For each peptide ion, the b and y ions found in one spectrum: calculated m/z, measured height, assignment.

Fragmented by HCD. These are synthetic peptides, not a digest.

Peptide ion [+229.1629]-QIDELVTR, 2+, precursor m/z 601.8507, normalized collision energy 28
617.362  1000 y5
586.340  900 b3
715.382  760 b4
828.466  730 b5
175.119  590 y1
927.535  430 b6
488.319  380 y4
845.473  380 y7
358.229  360 b1
1028.583  230 b7
732.389  180 y6
471.313  130 b2
276.167  110 y2
375.235  50 y3

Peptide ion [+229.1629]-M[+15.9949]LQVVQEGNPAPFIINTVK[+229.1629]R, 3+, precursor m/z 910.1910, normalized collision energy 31
1316.825  1000 y9
742.961  591 y11 2+
658.916  515 y9 2+
816.485  409 b5
1244.651  348 b9
717.417  303 b4
1006.578  227 y16 2+
828.493  197 y13 2+
944.544  182 b6
1484.915  182 y11
618.348  167 b3
1176.684  167 y19 2+
957.044  151 y15 2+
846.536  136 y5
1056.112  136 y17 2+
1073.586  136 b7
893.015  121 y14 2+
175.119  106 y1
959.620  106 y6
1412.740  106 b11
1120.142  91 y18 2+
1130.608  91 b8
377.206  76 b1
490.290  76 b2
1277.727  76 b19 2+
1387.862  76 y10
1072.704  61 y7
1219.772  61 y8
799.983  45 y12 2+
536.856  30 y7 2+

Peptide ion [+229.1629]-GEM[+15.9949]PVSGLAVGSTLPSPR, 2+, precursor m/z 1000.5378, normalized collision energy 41
416.234  1000 b2
456.257  330 y4
287.192  310 b1
272.172  170 y2
1437.806  170 y15
569.341  160 y5
814.442  130 y8
175.119  120 y1
563.270  110 b3
1241.685  110 y13
913.510  100 y9
1154.653  90 y12
984.547  70 y10
359.204  60 y3
457.259  50 y9 2+
670.388  40 y6
903.444  40 b7
1016.528  40 b8
757.420  30 y7

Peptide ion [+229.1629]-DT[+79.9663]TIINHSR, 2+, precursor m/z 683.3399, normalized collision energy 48
345.197  1000 b1
175.119  980 y1
262.151  420 y2
399.210  300 y3
513.253  240 y4
626.337  240 y5
840.469  180 y7
739.421  110 y6
526.211  50 b2

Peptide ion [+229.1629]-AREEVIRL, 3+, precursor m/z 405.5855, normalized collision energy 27
401.287  1000 y3
407.735  880 b5 2+
464.277  850 b6 2+
500.355  770 y4
358.200  730 b4 2+
229.158  440 b2 2+
293.679  360 b3 2+
288.203  350 y2
132.102  320 y1
629.398  280 y5
758.441  200 y6
301.207  120 b1
542.327  120 b7 2+
250.681  60 y4 2+

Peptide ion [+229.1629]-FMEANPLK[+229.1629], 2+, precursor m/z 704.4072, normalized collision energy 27
586.413  1000 y3
376.276  700 y1
822.402  670 b5
637.322  530 b3
377.239  500 b1
771.493  440 y5
700.456  360 y4
708.359  340 b4
1032.539  320 b7
508.279  290 b2
1031.576  260 y7
900.535  220 y6
489.360  100 y2
919.455  50 b6

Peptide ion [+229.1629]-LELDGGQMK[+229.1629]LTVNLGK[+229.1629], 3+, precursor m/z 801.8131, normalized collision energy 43
343.254  1000 b1
376.276  1000 y1
472.297  860 b2
700.408  730 b4
433.297  620 y2
660.424  390 y4
715.908  280 b9 2+
942.509  240 b7
546.381  230 y3
585.381  230 b3
860.540  190 y6
759.493  160 y5
757.429  150 b5
852.516  150 y12 2+
772.450  140 b10 2+
973.624  130 y7
822.973  110 b11 2+
1073.550  90 b8
665.945  50 y8 2+

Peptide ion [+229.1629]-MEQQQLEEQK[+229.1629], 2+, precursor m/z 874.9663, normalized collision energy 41
874.429  1000 b5
490.253  970 b2
618.312  840 b3
361.211  770 b1
746.370  730 b4
376.276  660 y1
504.334  580 y2
633.377  430 y3
762.419  360 y4
987.513  320 b6
1116.556  210 b7
1245.598  180 b8

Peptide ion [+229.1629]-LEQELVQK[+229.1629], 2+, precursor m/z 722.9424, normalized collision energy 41
729.398  1000 b4
472.297  670 b2
504.334  570 y2
842.482  570 b5
343.254  520 b1
376.276  520 y1
600.355  430 b3
603.403  340 y3
941.551  220 b6
716.487  190 y4
845.529  90 y5
973.588  70 y6
1069.609  70 b7
1102.631  70 y7

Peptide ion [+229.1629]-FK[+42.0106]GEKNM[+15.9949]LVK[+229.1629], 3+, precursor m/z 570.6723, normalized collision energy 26
475.344  1000 y2
376.276  740 y1
588.428  640 y3
561.794  420 b7 2+
618.336  300 b8 2+
488.277  190 b6 2+
431.255  180 b5 2+
667.871  120 b9 2+
735.464  110 y4
849.507  100 y5
861.503  70 b5
425.257  50 y5 2+
368.235  40 y4 2+
975.546  30 b6